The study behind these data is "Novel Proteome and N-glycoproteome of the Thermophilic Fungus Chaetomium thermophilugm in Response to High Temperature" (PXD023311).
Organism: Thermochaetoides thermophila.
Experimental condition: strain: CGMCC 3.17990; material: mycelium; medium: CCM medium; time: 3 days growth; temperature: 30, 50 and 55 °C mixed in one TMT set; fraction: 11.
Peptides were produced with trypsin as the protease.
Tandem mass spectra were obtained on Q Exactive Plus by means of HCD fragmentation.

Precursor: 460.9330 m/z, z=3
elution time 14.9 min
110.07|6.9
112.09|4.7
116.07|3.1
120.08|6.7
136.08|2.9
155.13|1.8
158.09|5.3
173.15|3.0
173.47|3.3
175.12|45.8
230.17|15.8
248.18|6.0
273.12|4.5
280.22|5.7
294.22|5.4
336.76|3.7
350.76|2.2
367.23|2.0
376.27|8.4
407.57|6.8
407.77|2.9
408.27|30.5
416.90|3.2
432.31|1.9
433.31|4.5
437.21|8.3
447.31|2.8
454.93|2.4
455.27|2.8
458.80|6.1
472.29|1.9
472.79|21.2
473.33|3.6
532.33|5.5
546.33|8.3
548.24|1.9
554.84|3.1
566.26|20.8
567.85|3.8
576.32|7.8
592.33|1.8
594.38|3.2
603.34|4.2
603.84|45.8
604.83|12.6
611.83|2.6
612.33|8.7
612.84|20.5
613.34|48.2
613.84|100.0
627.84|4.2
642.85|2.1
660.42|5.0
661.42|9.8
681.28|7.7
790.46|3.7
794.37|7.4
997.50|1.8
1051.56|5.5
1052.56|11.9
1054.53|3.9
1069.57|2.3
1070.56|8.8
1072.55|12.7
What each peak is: 175.12 [y1]; 437.21 [y3]; 566.26 [y4]; 681.28 [y5]; 794.37 [y6]; 294.22 [b1²⁺]; 350.76 [b2²⁺]; 408.27 [b3²⁺]; 472.79 [b4²⁺]; 546.33 [b5²⁺]; 603.84 [b6²⁺]; 158.09 [y1-NH3]; 273.12 [y2-NH3]; 548.24 [y4-H2O]; 454.93 [precursor-H2O³⁺]; 112.09 [R-NH3 immonium]; 120.08 [F immonium]; 230.17 [tag ion]; 455.27 [precursor-H2O³⁺ isotope]
Match: (tmt)-K(tmt)IDEFDR
Reliability: 50%
Other contenders: (tmt)-K(tmt)LDEFDR, probability 50%
I/L variants: identical fragment masses.
Measured neutral mass: 1379.777 Da